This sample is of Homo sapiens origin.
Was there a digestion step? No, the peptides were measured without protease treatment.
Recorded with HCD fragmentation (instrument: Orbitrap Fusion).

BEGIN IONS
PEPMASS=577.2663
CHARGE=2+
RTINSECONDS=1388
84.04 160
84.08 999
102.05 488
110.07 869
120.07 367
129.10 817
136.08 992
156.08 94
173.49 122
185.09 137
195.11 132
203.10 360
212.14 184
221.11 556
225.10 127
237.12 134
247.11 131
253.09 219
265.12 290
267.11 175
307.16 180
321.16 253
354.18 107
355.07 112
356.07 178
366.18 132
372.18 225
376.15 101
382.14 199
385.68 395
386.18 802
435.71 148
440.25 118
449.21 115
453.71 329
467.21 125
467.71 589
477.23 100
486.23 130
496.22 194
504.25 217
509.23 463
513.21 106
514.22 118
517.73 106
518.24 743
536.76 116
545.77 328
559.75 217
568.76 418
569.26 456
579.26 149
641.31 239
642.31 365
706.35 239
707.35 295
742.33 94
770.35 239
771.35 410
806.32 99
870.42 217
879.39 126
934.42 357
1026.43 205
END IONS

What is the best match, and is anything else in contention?
KM(+15.99)LDHEYTT
Confidence in the match: 0.98

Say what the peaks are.
84.04 -> Imm-E-H2O | 84.08 -> Imm-K-NH3 | 102.05 -> y1-H2O | 110.07 -> Imm-H | 120.07 -> y1 | 136.08 -> Imm-Y | 203.10 -> y2-H2O | 212.14 -> b2-CH4SO | 221.11 -> y2 | 321.16 -> b5++ | 366.18 -> internal LDH | 376.15 -> internal M(+15.99)LD | 382.14 -> internal DHE | 385.68 -> b6++ | 440.25 -> b4-CH4SO | 467.21 -> b7++ | 486.23 -> b4-H2O | 504.25 -> b4 | 513.21 -> y4 | 517.73 -> b8++ | 641.31 -> b5 | 706.35 -> b6-CH4SO | 770.35 -> b6

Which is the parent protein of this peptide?
DNA topoisomerase 1 (TOP1, P11387), residues 262 to 270.

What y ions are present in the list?
y1, y2 and y4.